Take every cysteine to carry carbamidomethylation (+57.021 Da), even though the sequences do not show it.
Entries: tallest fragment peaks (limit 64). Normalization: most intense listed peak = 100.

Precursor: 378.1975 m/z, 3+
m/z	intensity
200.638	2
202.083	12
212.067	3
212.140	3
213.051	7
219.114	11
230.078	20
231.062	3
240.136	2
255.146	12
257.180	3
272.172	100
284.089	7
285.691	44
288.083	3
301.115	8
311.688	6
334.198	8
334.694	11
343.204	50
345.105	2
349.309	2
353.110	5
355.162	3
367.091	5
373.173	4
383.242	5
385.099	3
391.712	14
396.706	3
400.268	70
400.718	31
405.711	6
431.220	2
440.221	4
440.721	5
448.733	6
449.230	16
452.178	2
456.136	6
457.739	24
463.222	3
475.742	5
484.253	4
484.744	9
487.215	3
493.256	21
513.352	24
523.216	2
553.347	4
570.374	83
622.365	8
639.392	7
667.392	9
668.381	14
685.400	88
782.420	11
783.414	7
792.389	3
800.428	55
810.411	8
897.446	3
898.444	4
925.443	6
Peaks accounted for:
- y(2), 272.172
- y(3), 400.268
- y(3)²⁺, 200.638
- y(4), 513.352
- y(4)²⁺, 257.180
- y(5), 570.374
- y(5)²⁺, 285.691
- y(6), 685.400
- y(6)²⁺, 343.204
- y(7), 800.428
- y(7)²⁺, 400.718
- y(8)²⁺, 457.739
- y(9)²⁺, 493.256
- b(2), 219.114
- y(2)-NH3, 255.146
- y(3)-NH3, 383.242
- y(5)-NH3, 553.347
- y(6)-NH3, 668.381
- y(6)-NH3²⁺, 334.694
- y(7)-H2O, 782.420
- y(7)-H2O²⁺, 391.712
- y(8)-NH3, 897.446
- y(8)-H2O²⁺, 448.733
- y(8)-NH3²⁺, 449.230
- y(9)-H2O²⁺, 484.253
- y(9)-NH3²⁺, 484.744
- int. ND-CO, 202.083
- int. ND, 230.078
- int. DN(deam), 231.062
- int. DN(deam)G, 288.083
- int. AND, 301.115
- int. NDN(deam), 345.105
Putative peptide: FANDN(deam)GIKPR 99%
Modifications: deamidation on N5
Calculated monoisotopic mass: 1131.5673 Da
Mass error: +3.0 ppm
Cleavages seen: 8 of 9
Protein: Apolipophorin isoform X1 (LOC113521068, A0A6J1X726)
Location: 489-498
Order not fixed by the main ion series: P9-R10

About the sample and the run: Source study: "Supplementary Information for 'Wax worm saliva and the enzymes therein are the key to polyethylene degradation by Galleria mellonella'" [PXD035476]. The sample under study is from Galleria mellonella. Conditions of this sample: material: saliva; time: larva; medium: beeswax. Proteolysis was carried out with trypsin. Instrument of acquisition: Q Exactive HF.